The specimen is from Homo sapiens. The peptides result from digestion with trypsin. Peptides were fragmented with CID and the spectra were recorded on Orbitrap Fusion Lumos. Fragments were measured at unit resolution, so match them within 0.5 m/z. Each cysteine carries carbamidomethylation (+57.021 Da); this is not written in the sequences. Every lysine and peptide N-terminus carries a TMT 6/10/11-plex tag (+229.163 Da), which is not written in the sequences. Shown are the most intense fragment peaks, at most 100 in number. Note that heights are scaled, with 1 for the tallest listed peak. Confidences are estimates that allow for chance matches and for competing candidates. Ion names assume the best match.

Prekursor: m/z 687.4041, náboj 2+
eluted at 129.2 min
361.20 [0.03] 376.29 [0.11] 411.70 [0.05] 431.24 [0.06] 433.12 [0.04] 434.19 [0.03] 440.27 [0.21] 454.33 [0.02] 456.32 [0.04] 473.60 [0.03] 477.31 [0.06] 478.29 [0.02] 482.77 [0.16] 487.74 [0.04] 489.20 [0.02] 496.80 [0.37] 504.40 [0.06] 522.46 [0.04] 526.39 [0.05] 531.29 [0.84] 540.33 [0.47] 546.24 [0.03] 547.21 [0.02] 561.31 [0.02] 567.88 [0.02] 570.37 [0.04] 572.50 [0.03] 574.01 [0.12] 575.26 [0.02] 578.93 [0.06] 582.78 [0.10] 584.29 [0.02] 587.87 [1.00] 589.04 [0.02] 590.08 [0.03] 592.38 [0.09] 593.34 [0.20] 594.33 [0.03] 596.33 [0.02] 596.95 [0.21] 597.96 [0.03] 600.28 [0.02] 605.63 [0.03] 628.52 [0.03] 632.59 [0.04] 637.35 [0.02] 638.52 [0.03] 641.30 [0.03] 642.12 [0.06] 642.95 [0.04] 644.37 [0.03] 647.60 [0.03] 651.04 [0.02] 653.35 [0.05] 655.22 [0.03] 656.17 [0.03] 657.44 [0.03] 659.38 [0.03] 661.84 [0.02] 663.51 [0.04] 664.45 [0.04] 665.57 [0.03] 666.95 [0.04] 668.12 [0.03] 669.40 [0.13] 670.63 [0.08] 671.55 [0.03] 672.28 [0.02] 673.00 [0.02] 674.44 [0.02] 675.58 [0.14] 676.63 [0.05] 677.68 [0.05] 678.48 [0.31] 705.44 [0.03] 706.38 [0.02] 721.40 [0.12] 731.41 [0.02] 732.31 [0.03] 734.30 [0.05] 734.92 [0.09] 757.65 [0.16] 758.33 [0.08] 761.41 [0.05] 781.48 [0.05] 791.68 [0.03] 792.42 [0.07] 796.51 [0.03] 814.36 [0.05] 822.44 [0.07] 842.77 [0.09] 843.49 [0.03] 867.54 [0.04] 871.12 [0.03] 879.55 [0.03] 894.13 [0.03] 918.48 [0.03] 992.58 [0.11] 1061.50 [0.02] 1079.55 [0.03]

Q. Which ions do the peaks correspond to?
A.
- 440.27: b6++
- 456.32: b2
- 496.80: b7++
- 540.33: b8++
- 593.34: b3
- 594.33: b3 iso1
- 596.95: b9++
- 653.35: y6
- 678.48: precursor-H2O++
- 721.40: b4
- 822.44: b5
- 879.55: b6
- 918.48: y8
- 992.58: b7
- 1061.50: b8-H2O
- 1079.55: b8

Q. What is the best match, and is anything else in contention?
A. LLHQTGLSLY, probability 99%